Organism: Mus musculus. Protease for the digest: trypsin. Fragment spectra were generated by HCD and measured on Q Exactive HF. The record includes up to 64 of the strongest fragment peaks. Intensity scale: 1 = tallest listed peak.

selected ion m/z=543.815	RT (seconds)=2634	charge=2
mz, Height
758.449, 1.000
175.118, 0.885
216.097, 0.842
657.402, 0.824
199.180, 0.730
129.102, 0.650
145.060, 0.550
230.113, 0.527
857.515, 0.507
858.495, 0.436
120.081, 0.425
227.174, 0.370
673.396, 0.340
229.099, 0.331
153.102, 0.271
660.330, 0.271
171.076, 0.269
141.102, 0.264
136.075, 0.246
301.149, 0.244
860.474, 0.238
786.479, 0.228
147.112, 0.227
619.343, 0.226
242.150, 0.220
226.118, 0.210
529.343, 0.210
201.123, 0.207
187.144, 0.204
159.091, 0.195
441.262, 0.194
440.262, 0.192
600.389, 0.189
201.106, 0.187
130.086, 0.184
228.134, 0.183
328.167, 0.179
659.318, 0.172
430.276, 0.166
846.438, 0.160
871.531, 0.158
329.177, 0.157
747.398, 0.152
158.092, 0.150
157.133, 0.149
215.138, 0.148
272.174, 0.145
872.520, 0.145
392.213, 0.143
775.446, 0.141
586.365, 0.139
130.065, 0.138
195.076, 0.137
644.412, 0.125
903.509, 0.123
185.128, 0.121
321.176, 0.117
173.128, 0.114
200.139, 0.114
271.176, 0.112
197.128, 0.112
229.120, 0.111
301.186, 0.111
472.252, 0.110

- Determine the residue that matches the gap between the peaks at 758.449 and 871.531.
  Here the gap is 113.082, a match for leucine or isoleucine (L/I) with its residue mass of 113.084.

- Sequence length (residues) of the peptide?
  A total of 12 residues.

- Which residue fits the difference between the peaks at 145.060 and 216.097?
  The residue mass of alanine (A) is 71.037, which matches the gap of 71.037.

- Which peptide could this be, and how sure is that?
  SGALTGAVLAAR (very high, 99%)

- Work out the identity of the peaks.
  145.060	b2
158.092	y1-NH3
175.118	y1
216.097	b3
228.134	internal GAV
230.113	internal TGA
242.150	internal GAL
301.186	a4
329.177	b4
430.276	y4
529.343	y5
657.402	y7
758.449	y8
871.531	y9

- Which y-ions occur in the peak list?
  y1, y4, y5, y7, y8 and y9.

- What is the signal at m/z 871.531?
  Identity of m/z 871.531: y9 - the last 9 residues (LTGAVLAAR), charge 1+.